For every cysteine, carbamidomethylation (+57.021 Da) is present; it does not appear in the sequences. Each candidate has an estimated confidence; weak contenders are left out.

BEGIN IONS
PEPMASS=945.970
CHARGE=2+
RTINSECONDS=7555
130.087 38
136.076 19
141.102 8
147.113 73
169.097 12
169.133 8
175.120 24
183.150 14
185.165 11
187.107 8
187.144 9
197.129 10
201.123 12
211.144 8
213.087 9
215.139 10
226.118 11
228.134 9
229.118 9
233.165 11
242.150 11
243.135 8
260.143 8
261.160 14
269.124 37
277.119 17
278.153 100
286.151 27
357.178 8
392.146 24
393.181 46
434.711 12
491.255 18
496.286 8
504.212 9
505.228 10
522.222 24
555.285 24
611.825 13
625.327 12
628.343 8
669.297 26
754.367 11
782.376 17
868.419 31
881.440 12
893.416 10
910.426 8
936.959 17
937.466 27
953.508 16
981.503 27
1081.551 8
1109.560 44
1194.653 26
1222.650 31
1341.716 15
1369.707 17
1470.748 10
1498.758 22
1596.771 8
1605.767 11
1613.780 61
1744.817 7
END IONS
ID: ERPIEENIQLFEDMK - 0.99
PTMs: none | Calculated mass: 1889.9193 Da | Explained intensity: 86% | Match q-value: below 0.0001 | Neutral mass: 1889.925 Da | Order not fixed by the main ion series: P3-I4
Ion assignments: {"y1": 147.11, "y2": 278.15, "y3": 393.18, "y4": 522.22, "y5": 669.30, "y6": 782.38, "y7": 910.43, "y13": 1605.77, "y14++": 881.44, "b2": 286.15, "b4": 496.29, "b5": 625.33, "b6": 754.37, "b7": 868.42, "b7++": 434.71, "b8": 981.50, "b8++": 491.26, "b9": 1109.56, "b9++": 555.29, "b10": 1222.65, "b10++": 611.83, "b11": 1369.71, "b12": 1498.76, "b13": 1613.78, "b14": 1744.82, "y1-NH3": 130.09, "y2-H2O": 260.14, "y4-H2O": 504.21, "y7-NH3": 893.42, "b2-NH3": 269.12, "b13-NH3": 1596.77, "a8": 953.51, "a10": 1194.65, "a11": 1341.72, "parent-H2O++": 936.96, "parent-NH3++": 937.47, "int PI-CO": 183.15, "int PI": 211.14, "int IE-CO": 215.14, "int NI": 228.13, "int LF-CO": 233.17, "int IQ": 242.15, "int IE": 243.14, "int LF": 261.16, "int FE": 277.12, "int ENI": 357.18, "int FED": 392.15, "int LFED": 505.23}

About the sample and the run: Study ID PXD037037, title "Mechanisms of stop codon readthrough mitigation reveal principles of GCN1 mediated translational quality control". Species listed for the study: Caenorhabditis elegans and Homo sapiens. Peptides were generated by digestion with trypsin. The peptide ions were fragmented by HCD; the mass spectrometer was Q Exactive HF.